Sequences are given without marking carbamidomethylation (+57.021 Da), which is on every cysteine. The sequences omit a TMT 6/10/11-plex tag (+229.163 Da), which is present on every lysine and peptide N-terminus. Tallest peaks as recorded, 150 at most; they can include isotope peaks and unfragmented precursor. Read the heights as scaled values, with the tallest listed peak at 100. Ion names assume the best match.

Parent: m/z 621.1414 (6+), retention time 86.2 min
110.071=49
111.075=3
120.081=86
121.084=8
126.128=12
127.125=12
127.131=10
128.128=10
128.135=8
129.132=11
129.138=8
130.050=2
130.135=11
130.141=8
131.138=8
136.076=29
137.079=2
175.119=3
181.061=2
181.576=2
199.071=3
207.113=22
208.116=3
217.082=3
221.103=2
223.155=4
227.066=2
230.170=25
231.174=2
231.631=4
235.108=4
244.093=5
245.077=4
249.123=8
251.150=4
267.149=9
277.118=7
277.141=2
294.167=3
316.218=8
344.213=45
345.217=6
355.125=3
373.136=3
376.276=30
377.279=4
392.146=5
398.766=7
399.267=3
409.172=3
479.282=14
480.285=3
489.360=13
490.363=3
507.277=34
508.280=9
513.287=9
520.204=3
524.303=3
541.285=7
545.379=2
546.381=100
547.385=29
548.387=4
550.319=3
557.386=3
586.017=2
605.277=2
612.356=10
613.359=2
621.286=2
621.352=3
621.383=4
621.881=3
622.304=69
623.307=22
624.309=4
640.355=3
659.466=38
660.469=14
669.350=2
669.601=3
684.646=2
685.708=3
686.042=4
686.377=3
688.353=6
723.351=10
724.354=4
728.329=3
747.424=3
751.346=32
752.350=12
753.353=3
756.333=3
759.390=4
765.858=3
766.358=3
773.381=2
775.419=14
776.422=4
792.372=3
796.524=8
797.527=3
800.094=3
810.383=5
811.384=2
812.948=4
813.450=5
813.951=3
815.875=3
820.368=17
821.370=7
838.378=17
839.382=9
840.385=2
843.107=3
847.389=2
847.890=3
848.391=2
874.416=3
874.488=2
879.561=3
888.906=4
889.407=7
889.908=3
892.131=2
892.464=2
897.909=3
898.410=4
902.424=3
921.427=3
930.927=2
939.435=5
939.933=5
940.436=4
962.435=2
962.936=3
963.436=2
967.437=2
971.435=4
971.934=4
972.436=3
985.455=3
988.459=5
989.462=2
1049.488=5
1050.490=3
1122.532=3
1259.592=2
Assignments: {"376.276": "y1 +K", "489.360": "y2 +L", "546.381": "y3 +G", "659.466": "y4 +L", "796.524": "y5 +H", "398.766": "y5(2+)", "344.213": "b1 +N", "507.277": "b2 +Y", "751.346": "b4 +DE", "838.378": "b5 +S", "985.455": "b6 +F", "879.561": "y6-64", "605.277": "b3-17", "820.368": "b5-18", "967.437": "b6-18", "316.218": "a1", "479.282": "a2", "723.351": "a4", "810.383": "a5", "199.071": "int ES-18", "207.113": "int SF-28", "217.082": "int ES", "223.155": "int HL-28", "227.066": "int DE-18", "235.108": "int SF", "244.093": "int DQ", "245.077": "int DE", "249.123": "int FE-28", "251.150": "int HL", "277.118": "int FE", "294.167": "int HR", "355.125": "int EDQ-18", "373.136": "int EDQ", "392.146": "int FED", "520.204": "int FEDQ", "110.071": "imm(H)", "120.081": "imm(F)", "136.076": "imm(Y)", "230.170": "tag ion", "126.128": "reporter ion", "127.125": "reporter ion", "127.131": "reporter ion", "128.128": "reporter ion", "128.135": "reporter ion", "129.132": "reporter ion", "129.138": "reporter ion", "130.135": "reporter ion", "130.141": "reporter ion", "131.138": "reporter ion", "111.075": "imm(H) isotope", "121.084": "imm(F) isotope", "137.079": "imm(Y) isotope", "208.116": "int SF-28 isotope", "231.174": "tag ion isotope", "345.217": "b1 isotope", "377.279": "y1 isotope", "399.267": "y5(2+) isotope", "480.285": "a2 isotope", "490.363": "y2 isotope", "508.280": "b2 isotope", "547.385": "y3 isotope", "548.387": "y3 2nd isotope", "660.469": "y4 isotope", "724.354": "a4 isotope", "752.350": "b4 isotope", "753.353": "b4 2nd isotope", "797.527": "y5 isotope", "811.384": "a5 isotope", "821.370": "b5-18 isotope", "839.382": "b5 isotope", "840.385": "b5 2nd isotope"}
Rank 1: NYDESFFEDQVHHRPPASEYTM[+15.9949]HLGLK
Conf.: probable
Close rivals: -
Mods: oxidation on M22; Molecular formula: C161[13C]8H247N41[15N]2O50S; Theoretical neutral mass: 3720.8037 Da; Mass error: +0.3 ppm; Matched intensity: 71%; Cleavages seen: 10 of 26; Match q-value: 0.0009; Protein match: Catenin delta-2 (Ctnnd2, O35927); Observed mass: 3720.805 Da

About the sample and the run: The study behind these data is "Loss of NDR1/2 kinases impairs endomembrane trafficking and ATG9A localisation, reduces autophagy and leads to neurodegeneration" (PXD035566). Sample origin: Mus musculus. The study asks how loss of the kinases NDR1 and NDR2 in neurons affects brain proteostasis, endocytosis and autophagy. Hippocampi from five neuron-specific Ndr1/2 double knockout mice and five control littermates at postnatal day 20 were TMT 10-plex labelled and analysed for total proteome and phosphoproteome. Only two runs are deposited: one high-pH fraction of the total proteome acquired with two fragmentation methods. Sample details: strain: C57BL/6J background; material: hippocampus; time: postnatal day 20; extract: total proteome (phospho-enrichment flow-through), high-pH reversed-phase fraction; tmt mix: 5 control and 5 Ndr1/2 double knockout hippocampi; fraction: high-pH fraction 4. The digestion used trypsin. MS2 spectra: HCD, acquired on Orbitrap Eclipse.